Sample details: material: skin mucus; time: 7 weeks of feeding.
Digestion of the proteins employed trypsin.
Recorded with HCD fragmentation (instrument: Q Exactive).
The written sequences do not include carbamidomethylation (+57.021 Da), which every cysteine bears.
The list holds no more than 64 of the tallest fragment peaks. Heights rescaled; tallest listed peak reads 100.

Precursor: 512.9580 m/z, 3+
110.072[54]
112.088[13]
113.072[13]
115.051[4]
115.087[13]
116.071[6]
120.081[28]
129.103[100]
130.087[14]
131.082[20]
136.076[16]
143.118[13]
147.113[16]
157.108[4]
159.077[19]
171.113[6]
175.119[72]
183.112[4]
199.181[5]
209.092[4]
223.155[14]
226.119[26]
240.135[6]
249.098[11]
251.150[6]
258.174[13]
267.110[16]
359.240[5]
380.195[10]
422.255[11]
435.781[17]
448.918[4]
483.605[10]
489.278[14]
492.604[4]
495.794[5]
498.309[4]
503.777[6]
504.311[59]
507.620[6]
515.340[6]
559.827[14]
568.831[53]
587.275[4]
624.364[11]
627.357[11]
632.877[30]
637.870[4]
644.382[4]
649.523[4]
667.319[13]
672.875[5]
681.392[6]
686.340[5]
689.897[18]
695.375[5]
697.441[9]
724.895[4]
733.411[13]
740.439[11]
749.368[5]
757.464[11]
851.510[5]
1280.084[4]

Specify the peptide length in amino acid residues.
Residue count: 13.

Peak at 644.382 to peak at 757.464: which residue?
The gap comes to 113.082. The residue that fits is leucine or isoleucine (L/I), residue mass 113.084.

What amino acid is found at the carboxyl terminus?
That is arginine (R).

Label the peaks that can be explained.
- 175.119: y1
- 515.340: y4
- 258.174: y4(2+)
- 644.382: y5
- 757.464: y6
- 435.781: y7(2+)
- 504.311: y8(2+)
- 568.831: y9(2+)
- 632.877: y10(2+)
- 422.255: y10(3+)
- 689.897: y11(2+)
- 733.411: y12(2+)
- 489.278: y12(3+)
- 159.077: b2
- 667.319: b6
- 157.108: y1-H2O
- 498.309: y4-NH3
- 627.357: y5-NH3
- 740.439: y6-NH3
- 495.794: y8-NH3(2+)
- 559.827: y9-H2O(2+)
- 624.364: y10-NH3(2+)
- 681.392: y11-NH3(2+)
- 724.895: y12-NH3(2+)
- 672.875: b12-H2O(2+)
- 131.082: a2
- 223.155: int(HI-CO)
- 249.098: int(EH-H2O)
- 251.150: int(HI)
- 267.110: int(EH)
- 380.195: int(EHI)
- 110.072: immonium H
- 112.088: immonium R-NH3

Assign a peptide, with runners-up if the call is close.
ASNKEHIIEALRR
Probability: 0.99
Other contenders: none